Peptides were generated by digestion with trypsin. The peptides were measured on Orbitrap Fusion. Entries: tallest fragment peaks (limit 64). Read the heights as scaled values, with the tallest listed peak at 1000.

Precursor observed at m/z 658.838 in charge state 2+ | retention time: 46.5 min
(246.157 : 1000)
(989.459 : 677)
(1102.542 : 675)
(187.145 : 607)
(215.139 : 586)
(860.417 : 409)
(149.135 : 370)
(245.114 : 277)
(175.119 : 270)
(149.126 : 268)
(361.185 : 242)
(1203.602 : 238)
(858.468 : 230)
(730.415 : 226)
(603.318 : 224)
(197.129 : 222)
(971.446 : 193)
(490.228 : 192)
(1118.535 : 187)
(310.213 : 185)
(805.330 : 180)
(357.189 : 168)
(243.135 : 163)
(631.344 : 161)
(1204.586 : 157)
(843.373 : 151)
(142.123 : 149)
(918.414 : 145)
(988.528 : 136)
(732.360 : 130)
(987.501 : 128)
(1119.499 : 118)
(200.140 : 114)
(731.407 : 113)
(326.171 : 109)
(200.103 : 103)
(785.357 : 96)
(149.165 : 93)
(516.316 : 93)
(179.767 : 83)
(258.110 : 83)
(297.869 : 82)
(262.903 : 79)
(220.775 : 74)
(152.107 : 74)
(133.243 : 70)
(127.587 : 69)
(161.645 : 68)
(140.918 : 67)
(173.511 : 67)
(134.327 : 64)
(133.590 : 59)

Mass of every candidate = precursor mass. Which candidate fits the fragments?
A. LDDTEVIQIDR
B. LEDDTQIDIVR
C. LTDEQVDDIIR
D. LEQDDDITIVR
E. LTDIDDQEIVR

Best fit: C
Matched b and y ions by option: 2 for A, 3 for B, 9 for C, 3 for D and 6 for E.

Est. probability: 99%
Peak labels: y_1 = 175.119, y_4 = 516.316, y_5 = 631.344, y_6 = 730.415, y_7 = 858.468, y_8 = 987.501, y_9 = 1102.542, y_10 = 1203.602, b_2 = 215.139, y_6-NH3++ = 357.189, b_2-H2O = 197.129, a_2 = 187.145